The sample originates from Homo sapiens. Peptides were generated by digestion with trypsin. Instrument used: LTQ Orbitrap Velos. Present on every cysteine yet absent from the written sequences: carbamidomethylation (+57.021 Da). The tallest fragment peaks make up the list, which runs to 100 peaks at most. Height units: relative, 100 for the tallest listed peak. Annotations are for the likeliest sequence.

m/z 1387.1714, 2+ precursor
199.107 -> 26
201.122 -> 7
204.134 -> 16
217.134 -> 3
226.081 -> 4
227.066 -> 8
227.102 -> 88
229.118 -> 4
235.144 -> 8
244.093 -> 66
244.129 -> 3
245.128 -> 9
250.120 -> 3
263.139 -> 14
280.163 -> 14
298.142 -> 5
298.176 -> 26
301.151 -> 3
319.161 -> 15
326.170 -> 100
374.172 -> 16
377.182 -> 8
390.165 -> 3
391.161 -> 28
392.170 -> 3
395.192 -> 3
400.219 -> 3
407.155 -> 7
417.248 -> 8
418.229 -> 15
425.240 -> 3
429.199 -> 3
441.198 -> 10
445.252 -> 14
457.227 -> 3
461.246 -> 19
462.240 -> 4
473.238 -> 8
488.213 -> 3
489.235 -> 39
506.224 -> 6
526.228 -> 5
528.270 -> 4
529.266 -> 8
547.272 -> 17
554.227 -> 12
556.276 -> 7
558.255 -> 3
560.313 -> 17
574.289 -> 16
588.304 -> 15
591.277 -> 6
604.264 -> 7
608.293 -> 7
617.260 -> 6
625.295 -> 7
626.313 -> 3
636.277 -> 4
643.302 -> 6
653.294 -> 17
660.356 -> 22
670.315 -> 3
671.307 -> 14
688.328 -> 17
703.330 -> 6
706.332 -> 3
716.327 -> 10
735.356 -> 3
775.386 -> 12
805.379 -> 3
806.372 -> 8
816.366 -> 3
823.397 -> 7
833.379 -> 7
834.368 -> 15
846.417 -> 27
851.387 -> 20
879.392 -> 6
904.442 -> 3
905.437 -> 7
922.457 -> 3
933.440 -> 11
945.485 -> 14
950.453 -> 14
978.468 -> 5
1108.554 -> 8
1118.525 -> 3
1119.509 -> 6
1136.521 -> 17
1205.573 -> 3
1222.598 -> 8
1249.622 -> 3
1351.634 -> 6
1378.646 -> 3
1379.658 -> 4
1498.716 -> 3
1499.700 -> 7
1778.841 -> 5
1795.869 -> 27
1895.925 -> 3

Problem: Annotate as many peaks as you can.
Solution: y2 at 204.134; y3 at 319.161; y4 at 418.229; y5 at 547.272; y6 at 660.356; y7 at 775.386; y8 at 846.417; y9 at 945.485; y10 at 1108.554; y11 at 1222.598; y12 at 1351.634; y13 at 1498.716; y16 at 1795.869; b2 at 244.093; b3 at 391.161; b4 at 488.213; b5 at 617.260; b6 at 716.327; b7 at 879.392; b8 at 978.468; y3-H2O at 301.151; y4-H2O at 400.219; y5-H2O at 529.266; y11-NH3 at 1205.573; y16-NH3 at 1778.841; b2-H2O at 226.081; b2-NH3 at 227.066; a6 at 688.328; a7 at 851.387; parent-NH3++ at 1378.646; int. VPT-H2O at 280.163; int. VPT at 298.176; int. PEV at 326.170; int. FPE at 374.172; int. NYV at 377.182; int. ENY at 407.155; int. ADIE at 429.199; int. DIEV at 457.227; int. FPEV at 473.238; int. PEVY at 489.235; int. ENYV at 506.224; int. FENY at 554.227; int. PTVFE at 574.289; int. PEVYV at 588.304

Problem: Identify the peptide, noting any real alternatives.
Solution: DQFPEVYVPTVFENYVADIEVDGK
Confidence: 99%
Alternative assignments: nothing close

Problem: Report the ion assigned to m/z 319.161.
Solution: m/z 319.161 is labelled y3, which refers to the last 3 residues (DGK), charge 1+.

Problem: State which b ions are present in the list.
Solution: b2, b3, b4, b5, b6, b7 and b8.

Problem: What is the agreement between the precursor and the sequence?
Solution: Calculated m/z 1387.1658 implies an error of +4.0 ppm.